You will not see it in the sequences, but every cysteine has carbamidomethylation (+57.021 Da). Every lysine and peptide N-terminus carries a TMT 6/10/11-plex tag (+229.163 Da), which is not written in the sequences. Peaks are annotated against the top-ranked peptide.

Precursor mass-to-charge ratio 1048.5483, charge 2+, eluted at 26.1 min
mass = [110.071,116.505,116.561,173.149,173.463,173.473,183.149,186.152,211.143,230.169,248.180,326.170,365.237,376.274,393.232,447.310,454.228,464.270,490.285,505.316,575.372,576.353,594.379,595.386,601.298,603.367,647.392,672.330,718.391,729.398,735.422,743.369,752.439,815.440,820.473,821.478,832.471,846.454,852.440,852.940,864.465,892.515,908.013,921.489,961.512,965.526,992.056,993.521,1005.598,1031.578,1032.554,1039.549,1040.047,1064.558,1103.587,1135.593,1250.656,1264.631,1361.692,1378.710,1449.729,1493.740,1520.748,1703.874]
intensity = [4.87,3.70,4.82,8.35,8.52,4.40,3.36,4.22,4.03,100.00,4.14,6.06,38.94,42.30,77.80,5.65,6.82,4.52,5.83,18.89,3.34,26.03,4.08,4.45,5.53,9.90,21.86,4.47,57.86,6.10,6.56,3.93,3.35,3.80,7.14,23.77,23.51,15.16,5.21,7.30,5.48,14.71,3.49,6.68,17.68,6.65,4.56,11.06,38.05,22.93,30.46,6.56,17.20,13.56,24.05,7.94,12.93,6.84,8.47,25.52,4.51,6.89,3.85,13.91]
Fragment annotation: internal-PL-CO = 183.15 | internal-PL = 211.14 | whole tag = 230.17 | internal-PLD = 326.17 | a1 = 365.24 | y1 = 376.27 | b1 = 393.23 | internal-PLDQ = 454.23 | b2 = 490.29 | y2 = 505.32 | a3 = 575.37 | y3 = 576.35 | internal-PLDQF = 601.30 | b3 = 603.37 | y4 = 647.39 | internal-PLDQFA = 672.33 | b4 = 718.39 | y6-NH3 = 815.44 | y6 = 832.47 | b5 = 846.45 | y14^2+ = 852.44 | y14^2+ isotope = 852.94 | y7 = 961.51 | a6 = 965.53 | b6 = 993.52 | y8 = 1032.55 | parent-H2O^2+ = 1039.55 | parent-NH3^2+ = 1040.05 | b7 = 1064.56 | y9 = 1103.59 | b8 = 1135.59 | y10 = 1250.66 | b9 = 1264.63 | y11-NH3 = 1361.69 | b11 = 1449.73 | y12 = 1493.74 | b12 = 1520.75 | y14 = 1703.87
Assignment: YPLDQFAAENAAAEK (0.90)
PTMs: only the fixed ones
Formula: C89[13C]8H148N20[15N]2O29
Monoisotopic mass: 2095.0992 Da
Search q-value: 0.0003
From protein: 4-aminobutyrate aminotransferase (CTHT_0025770, G0S677)
Order not fixed by the main ion series: N10-A11

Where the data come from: Sample origin: Thermochaetoides thermophila. Peptides were produced with trypsin as the protease. The measurements used Q Exactive Plus as the mass spectrometer and HCD for fragmentation.